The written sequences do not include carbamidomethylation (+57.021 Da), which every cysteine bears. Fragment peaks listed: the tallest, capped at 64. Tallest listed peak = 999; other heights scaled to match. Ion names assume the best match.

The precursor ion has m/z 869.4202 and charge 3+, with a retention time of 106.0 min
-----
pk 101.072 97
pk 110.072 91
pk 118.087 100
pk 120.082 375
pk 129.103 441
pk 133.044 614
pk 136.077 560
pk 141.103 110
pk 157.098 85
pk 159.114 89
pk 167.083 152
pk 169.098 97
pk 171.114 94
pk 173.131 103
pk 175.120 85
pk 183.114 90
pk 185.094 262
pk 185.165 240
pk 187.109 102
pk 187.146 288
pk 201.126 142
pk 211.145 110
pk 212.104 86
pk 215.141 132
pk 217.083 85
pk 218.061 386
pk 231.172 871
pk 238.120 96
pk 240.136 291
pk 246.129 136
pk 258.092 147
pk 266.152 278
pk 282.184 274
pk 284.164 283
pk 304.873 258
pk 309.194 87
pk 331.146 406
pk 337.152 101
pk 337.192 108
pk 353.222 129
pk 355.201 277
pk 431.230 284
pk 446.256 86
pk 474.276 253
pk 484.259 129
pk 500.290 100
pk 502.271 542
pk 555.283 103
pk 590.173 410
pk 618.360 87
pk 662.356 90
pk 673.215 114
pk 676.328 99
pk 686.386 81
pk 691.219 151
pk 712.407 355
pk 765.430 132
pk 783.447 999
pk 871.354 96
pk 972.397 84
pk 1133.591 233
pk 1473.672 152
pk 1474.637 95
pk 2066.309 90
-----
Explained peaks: y1 +V 118.087, y2 +L 231.172, y6 662.356, y11 1133.591, b2 +AP 169.098, b4 +SV 355.201, b5 +F 502.271, b7 +PL 712.407, b8 +A 783.447, b14 1473.672, b3-H2O 238.120, b4-H2O 337.192, b5-H2O 484.259, b8-H2O 765.430, a2 141.103, a5 474.276, int PSV-H2O 266.152, int PLA 282.184, int PSV 284.164, int LGC 331.146, int PSVF 431.230, int PCCGD 590.173, int PCCGDT 691.219, imm F 120.082, imm C(cam) 133.044
Peptide candidates:
1. APSVFPLAPCCGDTPSSTVTLGCLV: 90%
Mods: only the fixed ones | Molecular formula: C112H180N28O37S3 | Theoretical neutral mass: 2605.2226 Da | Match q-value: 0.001 | Precursor neutral mass: 2605.239 Da

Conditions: Sample species: Oryctolagus sp. 'Rabbit_OD'. Experimental condition: material: purified SUMO-remnant antibody; treatment: cross-linked with NQTGG peptide (DSS). Digestion enzyme: trypsin.